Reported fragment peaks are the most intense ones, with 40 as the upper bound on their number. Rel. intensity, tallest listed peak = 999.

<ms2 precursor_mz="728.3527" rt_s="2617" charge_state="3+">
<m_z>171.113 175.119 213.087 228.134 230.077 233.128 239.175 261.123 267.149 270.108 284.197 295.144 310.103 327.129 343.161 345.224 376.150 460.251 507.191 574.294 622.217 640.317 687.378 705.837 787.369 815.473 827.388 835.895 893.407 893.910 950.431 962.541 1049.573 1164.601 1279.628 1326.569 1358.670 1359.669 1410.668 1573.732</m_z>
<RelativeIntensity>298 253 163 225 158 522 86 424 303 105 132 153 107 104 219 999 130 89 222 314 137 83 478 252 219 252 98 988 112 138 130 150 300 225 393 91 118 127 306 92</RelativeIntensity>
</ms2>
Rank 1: GLINDPYMDDSFKLNDGLR
How sure: near certain, 99%
Could also be: nothing close
Theoretical neutral mass: 2182.0365 Da | Bond coverage: 16 of 18 | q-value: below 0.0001 | From protein: Phospho-2-dehydro-3-deoxyheptonate aldolase (aroG, B6ER72) | Location: 105-123 | Species: Aliivibrio salmonicida | Stretches of unproven order: G1-L2, G17-L18
Annotated peaks: 171.11 -> b2 | 175.12 -> y1 | 213.09 -> internal DP | 228.13 -> internal IN | 230.08 -> internal ND | 233.13 -> internal PY-CO | 261.12 -> internal PY | 284.20 -> b3 | 327.13 -> internal NDP | 343.16 -> internal IND | 345.22 -> y3 | 376.15 -> internal DPY | 460.25 -> y4 | 507.19 -> internal DPYM | 574.29 -> y5 | 622.22 -> internal PYMDD | 640.32 -> y11^2+ | 687.38 -> y6 | 705.84 -> y12^2+ | 787.37 -> y13^2+ | 815.47 -> y7 | 827.39 -> y14-NH3^2+ | 835.90 -> y14^2+ | 893.41 -> y15^2+ | 893.91 -> y15^2+ iso1 | 950.43 -> y16^2+ | 962.54 -> y8 | 1049.57 -> y9 | 1164.60 -> y10 | 1279.63 -> y11 | 1410.67 -> y12 | 1573.73 -> y13

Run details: The sample analysed here came from Aliivibrio salmonicida LFI1238. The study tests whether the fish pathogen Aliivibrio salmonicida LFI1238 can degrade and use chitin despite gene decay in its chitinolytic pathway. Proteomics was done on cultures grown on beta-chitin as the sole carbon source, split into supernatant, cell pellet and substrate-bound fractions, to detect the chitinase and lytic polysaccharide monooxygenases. Recorded for this sample: strain: LFI1238; medium: minimal medium with 1% beta-chitin as sole carbon source; time: mid-exponential phase. Peptides were produced with trypsin as the protease. Instrument: Q Exactive (fragmentation by HCD).